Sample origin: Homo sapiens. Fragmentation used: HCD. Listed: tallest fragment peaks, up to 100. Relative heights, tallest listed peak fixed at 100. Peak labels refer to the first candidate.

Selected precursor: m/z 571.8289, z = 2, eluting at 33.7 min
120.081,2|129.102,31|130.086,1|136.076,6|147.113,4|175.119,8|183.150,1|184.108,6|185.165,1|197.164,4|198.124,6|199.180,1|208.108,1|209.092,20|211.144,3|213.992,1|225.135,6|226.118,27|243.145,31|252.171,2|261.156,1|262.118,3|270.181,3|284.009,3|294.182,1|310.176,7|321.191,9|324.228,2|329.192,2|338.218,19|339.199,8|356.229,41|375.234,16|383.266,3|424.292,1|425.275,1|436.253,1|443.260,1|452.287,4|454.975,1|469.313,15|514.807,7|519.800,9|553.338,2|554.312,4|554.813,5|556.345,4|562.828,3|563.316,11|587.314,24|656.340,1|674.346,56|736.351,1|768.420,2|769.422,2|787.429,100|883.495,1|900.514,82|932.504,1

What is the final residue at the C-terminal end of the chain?
That is arginine (R).

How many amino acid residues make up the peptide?
Length: 10 residues.

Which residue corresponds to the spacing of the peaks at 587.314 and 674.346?
Delta = 87.032; match: serine (S) (residue mass 87.032).

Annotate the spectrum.
175.119	y1
375.234	y3
587.314	y5
674.346	y6
787.429	y7
900.514	y8
514.807	y9²⁺
243.145	b2
356.229	b3
469.313	b4
556.345	b5
768.420	b7
656.340	y6-H2O
769.422	y7-H2O
883.495	y8-NH3
225.135	b2-H2O
226.118	b2-NH3
338.218	b3-H2O
339.199	b3-NH3
452.287	b4-NH3
562.828	parent-H2O²⁺
563.316	parent-NH3²⁺

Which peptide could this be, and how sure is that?
[Carbamyl]-AKLLSPDSIR, probability 99%

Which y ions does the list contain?
y1, y3, y5, y6, y7, y8 and y9.